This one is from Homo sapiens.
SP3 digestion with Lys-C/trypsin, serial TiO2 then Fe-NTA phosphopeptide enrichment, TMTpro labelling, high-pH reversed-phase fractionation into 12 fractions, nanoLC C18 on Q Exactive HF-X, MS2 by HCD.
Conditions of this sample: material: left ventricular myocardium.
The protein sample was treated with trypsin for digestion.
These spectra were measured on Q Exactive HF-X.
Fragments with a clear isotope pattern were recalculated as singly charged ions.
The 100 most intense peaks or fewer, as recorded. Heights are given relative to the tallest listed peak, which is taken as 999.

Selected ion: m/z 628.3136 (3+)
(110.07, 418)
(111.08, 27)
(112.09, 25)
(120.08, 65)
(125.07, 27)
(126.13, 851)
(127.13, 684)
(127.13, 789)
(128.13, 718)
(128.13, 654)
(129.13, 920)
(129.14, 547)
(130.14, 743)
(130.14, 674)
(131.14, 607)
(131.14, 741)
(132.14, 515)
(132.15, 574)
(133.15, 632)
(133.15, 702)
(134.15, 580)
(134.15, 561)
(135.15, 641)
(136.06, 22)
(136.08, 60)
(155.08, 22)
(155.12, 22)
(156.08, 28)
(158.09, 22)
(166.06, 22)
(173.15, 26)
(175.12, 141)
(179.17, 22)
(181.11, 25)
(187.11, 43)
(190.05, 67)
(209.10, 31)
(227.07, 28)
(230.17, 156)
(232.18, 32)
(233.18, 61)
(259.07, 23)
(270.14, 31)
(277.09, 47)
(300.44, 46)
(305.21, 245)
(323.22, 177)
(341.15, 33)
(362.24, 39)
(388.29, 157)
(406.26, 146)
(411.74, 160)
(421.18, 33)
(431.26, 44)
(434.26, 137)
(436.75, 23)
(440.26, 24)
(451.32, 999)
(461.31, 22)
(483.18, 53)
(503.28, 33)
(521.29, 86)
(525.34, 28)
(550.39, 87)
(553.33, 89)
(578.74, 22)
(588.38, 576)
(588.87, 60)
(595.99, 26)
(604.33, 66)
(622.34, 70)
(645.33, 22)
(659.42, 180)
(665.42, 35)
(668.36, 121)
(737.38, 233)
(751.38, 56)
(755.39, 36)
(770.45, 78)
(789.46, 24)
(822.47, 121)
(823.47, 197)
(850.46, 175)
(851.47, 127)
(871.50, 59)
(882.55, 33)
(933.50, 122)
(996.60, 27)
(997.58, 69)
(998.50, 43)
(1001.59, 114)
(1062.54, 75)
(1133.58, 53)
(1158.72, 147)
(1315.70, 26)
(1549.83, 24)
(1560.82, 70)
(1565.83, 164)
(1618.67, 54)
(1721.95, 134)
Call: (+304.21)-TFDS(+79.97)IM(+15.99)EAHK(+304.21)
P(correct): 99%
Intensity explained: 80%
Cleavages seen: 6 of 9
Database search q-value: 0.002
Organism: Homo sapiens
Observed mass: 1881.919 Da
Peaks accounted for: 451.32 y1; 588.38 y2; 659.42 y3; 406.26 b1; 553.33 b2; 668.36 b3; 770.45 y4-H2O; 871.50 y5-CH4SO; 737.38 b4-H3PO4; 850.46 b5-H3PO4; 525.34 a2; 181.11 AH-CO internal; 209.10 AH internal; 259.07 M(+15.99)E-H2O internal; 277.09 M(+15.99)E internal; 110.07 Imm-H; 120.08 Imm-F; 305.21 cleaved tag; 126.13 reporter; 127.13 reporter; 127.13 reporter; 128.13 reporter; 128.13 reporter; 129.13 reporter; 129.14 reporter; 130.14 reporter; 130.14 reporter; 131.14 reporter; 131.14 reporter; 132.14 reporter; 132.15 reporter; 133.15 reporter; 133.15 reporter; 134.15 reporter; 134.15 reporter; 135.15 reporter; 111.08 Imm-H isotope; 851.47 b5-H3PO4 isotope